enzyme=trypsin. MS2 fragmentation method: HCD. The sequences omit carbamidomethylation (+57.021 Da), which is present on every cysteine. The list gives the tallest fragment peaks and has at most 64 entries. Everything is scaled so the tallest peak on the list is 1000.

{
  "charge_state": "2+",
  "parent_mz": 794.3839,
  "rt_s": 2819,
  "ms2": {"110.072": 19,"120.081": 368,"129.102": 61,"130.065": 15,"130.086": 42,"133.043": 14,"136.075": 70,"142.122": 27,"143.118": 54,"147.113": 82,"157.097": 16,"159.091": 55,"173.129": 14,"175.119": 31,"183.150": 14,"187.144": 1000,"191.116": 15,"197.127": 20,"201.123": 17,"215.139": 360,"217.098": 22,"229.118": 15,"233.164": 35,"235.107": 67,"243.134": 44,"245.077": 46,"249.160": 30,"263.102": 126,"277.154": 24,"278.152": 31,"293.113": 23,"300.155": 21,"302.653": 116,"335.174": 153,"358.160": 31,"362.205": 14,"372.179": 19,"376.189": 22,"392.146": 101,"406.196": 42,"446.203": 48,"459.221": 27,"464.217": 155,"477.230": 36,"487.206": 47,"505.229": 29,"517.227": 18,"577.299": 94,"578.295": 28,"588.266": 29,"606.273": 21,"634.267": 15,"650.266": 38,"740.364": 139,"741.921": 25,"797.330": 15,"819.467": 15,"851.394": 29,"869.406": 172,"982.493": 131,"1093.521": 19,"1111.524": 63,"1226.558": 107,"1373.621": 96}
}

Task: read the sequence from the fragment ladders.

Precursor m/z = 794.3839, charge = 2+, neutral mass = 1586.753 Da.

The y ladder begins at 19.018 (water plus a proton) and is read from the C-terminus:
y1 147.113: +128.095 = K
y2 278.152: +131.039 = M
y3 335.174: +57.022 = G
y4 464.217: +129.043 = E
y5 577.299: +113.082 = L/I
y6 740.364: +163.065 = Y
y7 869.406: +129.042 = E
y8 982.493: +113.087 = L/I
y9 1111.524: +129.031 = E
y10 1226.558: +115.034 = D
y11 1373.621: +147.063 = F
Step from the last y ion to MH+: 214.14 = possibly L/I + T

b series (read from the N-terminus; start 1.007, a proton):
b2 215.139: +214.132 = possibly L/I + T
b3 362.205: +147.066 = F
b4 477.230: +115.025 = D
b5 606.273: +129.043 = E

Together the steps give [214.132 Da]FDELEYLEGMK, with each open stretch written as its mass. Any L could be I.

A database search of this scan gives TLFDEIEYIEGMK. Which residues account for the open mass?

Gap 214.132 -> TL (214.132)
Calculated mass 1586.754 Da; observed 1586.753 Da.

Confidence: 99%
Labelled peaks: 120.08 (F immonium); 129.10 (y1-18); 130.09 (y1-17); 136.08 (Y immonium); 147.11 (y1); 187.14 (a2); 197.13 (b2-18); 215.14 (b2); 235.11 (FD-28 internal); 243.13 (EI internal); 245.08 (DE internal); 249.16 (YI-28 internal); 263.10 (FD internal); 277.15 (YI internal); 278.15 (y2); 293.11 (EY internal); 300.16 (IEG internal); 335.17 (y3); 358.16 (DEI internal); 362.21 (b3); 376.19 (LFD internal); 392.15 (FDE internal); 406.20 (IEY internal); 446.20 (y4-18); 459.22 (b4-18); 464.22 (y4); 477.23 (b4); 505.23 (LFDE internal); 577.30 (y5); 588.27 (b5-18); 606.27 (b5); 740.36 (y6); 851.39 (y7-18); 869.41 (y7); 982.49 (y8); 1093.52 (y9-18); 1111.52 (y9); 1226.56 (y10); 1373.62 (y11)